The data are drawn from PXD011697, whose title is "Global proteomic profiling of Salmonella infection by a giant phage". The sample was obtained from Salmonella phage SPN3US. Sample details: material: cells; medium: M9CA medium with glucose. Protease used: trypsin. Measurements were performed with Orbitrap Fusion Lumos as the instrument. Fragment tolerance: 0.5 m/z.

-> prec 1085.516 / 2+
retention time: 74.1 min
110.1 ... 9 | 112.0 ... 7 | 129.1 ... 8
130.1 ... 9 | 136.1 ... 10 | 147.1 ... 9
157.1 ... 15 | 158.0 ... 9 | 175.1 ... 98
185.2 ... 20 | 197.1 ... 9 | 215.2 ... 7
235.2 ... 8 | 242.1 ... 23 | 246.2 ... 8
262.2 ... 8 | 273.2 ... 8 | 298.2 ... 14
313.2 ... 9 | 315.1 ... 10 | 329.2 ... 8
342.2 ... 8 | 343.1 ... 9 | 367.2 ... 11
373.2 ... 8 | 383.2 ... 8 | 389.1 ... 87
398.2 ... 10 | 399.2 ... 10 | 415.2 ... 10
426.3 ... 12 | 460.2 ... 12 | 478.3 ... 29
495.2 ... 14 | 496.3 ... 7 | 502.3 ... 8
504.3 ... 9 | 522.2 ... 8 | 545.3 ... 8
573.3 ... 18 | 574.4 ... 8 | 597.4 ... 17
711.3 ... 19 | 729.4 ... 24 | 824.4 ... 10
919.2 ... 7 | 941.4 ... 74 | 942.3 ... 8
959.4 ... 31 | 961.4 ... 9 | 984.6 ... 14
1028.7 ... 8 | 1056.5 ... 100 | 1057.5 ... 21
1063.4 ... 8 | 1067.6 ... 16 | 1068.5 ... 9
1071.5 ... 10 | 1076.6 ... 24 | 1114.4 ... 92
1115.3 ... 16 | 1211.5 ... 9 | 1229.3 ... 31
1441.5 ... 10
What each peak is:
- b9, 1056.5
- y1, 175.1
- y10, 1114.4
- y3, 389.1
- b8, 941.4
- y11, 1229.3
- b6, 729.4
- parent-H2O++, 1076.6
- b2, 185.2
- b5, 573.3
- y10 13C, 1115.3
- a2, 157.1
- b3, 298.2
- b4, 426.3
- y13, 1441.5
- a4, 398.2
- y11-H2O, 1211.5
- y4, 504.3
- b8 13C, 942.3
- y2-NH3, 273.2
- a5, 545.3
- b5 13C, 574.4
Plausible peptides:
1. LALQFRPDN[+0.9840]GFMSSTDVDR [almost certain]
Mods: deamidation on N9 | Intensity explained: 60% | Cleavages seen: 10 of 18 | Taxon: Salmonella phage | Order not shown by the fragments: L1-A2, P7-D8, G10-T15, V17-D18